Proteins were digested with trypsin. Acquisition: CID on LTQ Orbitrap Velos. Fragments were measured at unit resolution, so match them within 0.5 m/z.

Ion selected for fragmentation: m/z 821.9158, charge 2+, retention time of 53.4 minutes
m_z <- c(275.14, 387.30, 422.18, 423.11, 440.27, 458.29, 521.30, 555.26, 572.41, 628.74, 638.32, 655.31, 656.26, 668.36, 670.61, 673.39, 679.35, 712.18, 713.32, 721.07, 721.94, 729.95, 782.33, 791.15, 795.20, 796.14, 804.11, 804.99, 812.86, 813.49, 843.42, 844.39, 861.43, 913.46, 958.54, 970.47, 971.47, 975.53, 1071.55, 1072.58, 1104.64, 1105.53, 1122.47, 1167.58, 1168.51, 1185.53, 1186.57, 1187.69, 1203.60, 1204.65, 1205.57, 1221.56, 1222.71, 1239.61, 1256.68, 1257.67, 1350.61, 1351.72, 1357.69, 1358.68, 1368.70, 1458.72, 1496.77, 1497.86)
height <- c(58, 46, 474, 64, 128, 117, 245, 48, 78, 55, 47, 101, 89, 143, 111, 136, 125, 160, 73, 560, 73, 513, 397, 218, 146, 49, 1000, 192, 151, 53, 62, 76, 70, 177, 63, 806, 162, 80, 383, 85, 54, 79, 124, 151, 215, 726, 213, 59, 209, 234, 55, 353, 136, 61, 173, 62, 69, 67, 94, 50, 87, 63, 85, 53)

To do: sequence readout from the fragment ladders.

Charge 2+ and m/z 821.9158 put the neutral mass of the precursor at 1641.817 Da.

y ladder from the C-terminus, baseline water + proton = 19.018:
y2 275.14: +256.12 = maybe K/Q + K/Q
y3 422.18: +147.04 = F
y4 521.30: +99.12 = V
y5 668.36: +147.06 = F
y6 782.33: +113.97 = N
y7 913.46: +131.13 = M
y8 970.47: +57.01 = G
y9 1071.55: +101.08 = T
y10 1185.53: +113.98 = N
y11 1256.68: +71.15 = A
y12 1357.69: +101.01 = T
y13 1458.72: +101.03 = T
Delta mass, final y ion to intact peptide (MH+): 184.10 = a gap that fits A + L/I, or P + S (order open)

Reading the b ions from the N-terminus, with a proton (1.007) as the start:
b? 387.30: +386.29 = an unassigned stretch
b? 458.29: +70.99 = A
b? 572.41: +114.12 = N
b? 673.39: +100.98 = T
b? 861.43: +188.04 = a gap that fits G + M, or S + T (order open)
b? 975.53: +114.10 = N
b? 1122.47: +146.94 = F
b? 1221.56: +99.09 = V
b? 1368.70: +147.14 = F
b? 1496.77: +128.07 = K/Q
Step from the last b ion to MH+ less water: 128.04 = K/Q

Together the steps give <gap 184.10>TTANTGMNFVF(K/Q)(K/Q), with each open stretch written as its mass.

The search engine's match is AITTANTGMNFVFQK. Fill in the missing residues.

184.10 Da is AI, whose residues add up to 184.121.
Its calculated mass is 1641.818 Da, and the precursor gives 1641.817.

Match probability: 99%
Identified fragments:
y2 275.14
y3 422.18
y4 521.30
y5 668.36
y6 782.33
y7 913.46
y8 970.47
y9 1071.55
y10 1185.53
y11 1256.68
y11 2+ 628.74
y12 1357.69
y12 2+ 679.35
y13 1458.72
y13 2+ 729.95
b4 387.30
b5 458.29
b6 572.41
b7 673.39
b9 861.43
b10 975.53
b11 1122.47
b12 1221.56
b13 1368.70
b14 1496.77
y10-H2O 1167.58
y10-NH3 1168.51
y11-NH3 1239.61
y13-H2O 2+ 721.07
b5-H2O 440.27
b6-NH3 555.26
b7-H2O 655.31
b9-H2O 843.42
b9-NH3 844.39
b10-NH3 958.54
b11-H2O 1104.64
b11-NH3 1105.53
b12-H2O 1203.60
b13-H2O 1350.61
parent-H2O 2+ 812.86
y3 M+1 423.11
y8 M+1 971.47
y9 M+1 1072.58
y10 M+1 1186.57
b12 M+1 1222.71
y11 M+1 1257.67
y12 M+1 1358.68
b14 M+1 1497.86